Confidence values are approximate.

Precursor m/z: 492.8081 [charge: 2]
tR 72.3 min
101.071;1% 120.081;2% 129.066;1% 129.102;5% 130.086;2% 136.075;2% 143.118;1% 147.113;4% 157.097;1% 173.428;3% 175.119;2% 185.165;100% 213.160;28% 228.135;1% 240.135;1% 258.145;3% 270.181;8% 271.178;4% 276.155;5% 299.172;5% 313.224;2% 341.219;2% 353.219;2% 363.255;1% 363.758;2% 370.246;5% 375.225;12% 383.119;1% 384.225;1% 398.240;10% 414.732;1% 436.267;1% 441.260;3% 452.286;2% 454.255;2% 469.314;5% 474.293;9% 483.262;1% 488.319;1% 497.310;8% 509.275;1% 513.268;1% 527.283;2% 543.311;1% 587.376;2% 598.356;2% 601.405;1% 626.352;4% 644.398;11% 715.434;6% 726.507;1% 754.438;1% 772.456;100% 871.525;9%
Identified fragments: a2 185.165; y8 772.456; b2 213.160; y3 375.225; y6 644.398; b5 398.240; y9 871.525; y4 474.293; b3 270.181; y7 715.434; internal GAGI 299.172; y1-H2O 129.102; a5 370.246; y2 276.155; y1 147.113; y2-H2O 258.145; y1-NH3 130.086; b4 341.219; a4 313.224; y5 587.376; internal VG 157.097; y9 2+ 436.267; internal VGA 228.135; internal GA-CO 101.071; y8-H2O 754.438; internal GA 129.066
Peptide matches:
#1 LVGAGIVVEK	high
Calculated mass: 983.6015 Da
Precursor error: +0.1 ppm
From protein: Xanthine phosphoribosyltransferase (xpt, C0DAE5)
Protein positions: 181-190
Species: [Clostridium] asparagiforme
Observed mass: 983.602 Da
Stretches of unproven order: none

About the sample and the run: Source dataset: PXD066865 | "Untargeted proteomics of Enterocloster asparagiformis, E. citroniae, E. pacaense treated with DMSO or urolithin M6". Sample details: material: cell lysate; treatment: vehicle (DMSO); time: 4 h. enzyme=trypsin. The experiment used Orbitrap Fusion as its mass spectrometer.